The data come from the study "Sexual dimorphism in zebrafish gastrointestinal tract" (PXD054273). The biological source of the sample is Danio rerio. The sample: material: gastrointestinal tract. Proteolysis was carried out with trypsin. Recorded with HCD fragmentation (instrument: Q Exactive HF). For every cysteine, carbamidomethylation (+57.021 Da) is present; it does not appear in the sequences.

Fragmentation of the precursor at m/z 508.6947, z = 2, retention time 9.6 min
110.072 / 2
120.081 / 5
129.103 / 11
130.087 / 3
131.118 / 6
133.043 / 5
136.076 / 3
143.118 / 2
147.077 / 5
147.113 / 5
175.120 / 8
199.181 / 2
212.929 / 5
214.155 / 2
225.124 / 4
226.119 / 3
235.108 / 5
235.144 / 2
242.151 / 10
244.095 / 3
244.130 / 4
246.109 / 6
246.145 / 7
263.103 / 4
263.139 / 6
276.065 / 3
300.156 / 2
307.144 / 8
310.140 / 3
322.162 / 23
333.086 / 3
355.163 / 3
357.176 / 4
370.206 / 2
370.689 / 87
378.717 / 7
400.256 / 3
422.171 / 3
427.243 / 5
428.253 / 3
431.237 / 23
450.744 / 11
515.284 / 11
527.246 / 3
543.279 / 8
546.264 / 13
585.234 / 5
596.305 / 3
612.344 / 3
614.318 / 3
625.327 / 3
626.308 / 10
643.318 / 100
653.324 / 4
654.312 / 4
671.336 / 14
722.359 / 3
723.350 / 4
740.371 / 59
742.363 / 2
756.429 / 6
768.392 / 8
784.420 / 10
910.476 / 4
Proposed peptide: CDGVYDCK (confidence 0.90)
PTMs: only the fixed ones
Elemental formula: C40H61N11O16S2
Intensity explained: 8%
Bond coverage: 6 of 7
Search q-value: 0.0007
Precursor neutral mass: 1015.375 Da
Residues whose order the peaks leave open: C1-D2
Fragment assignments: 129.103 y1-H2O | 130.087 y1-NH3 | 133.043 a1 | 136.076 Imm-Y | 147.113 y1 | 276.065 b2 | 307.144 y2 | 333.086 b3 | 422.171 y3 | 585.234 y4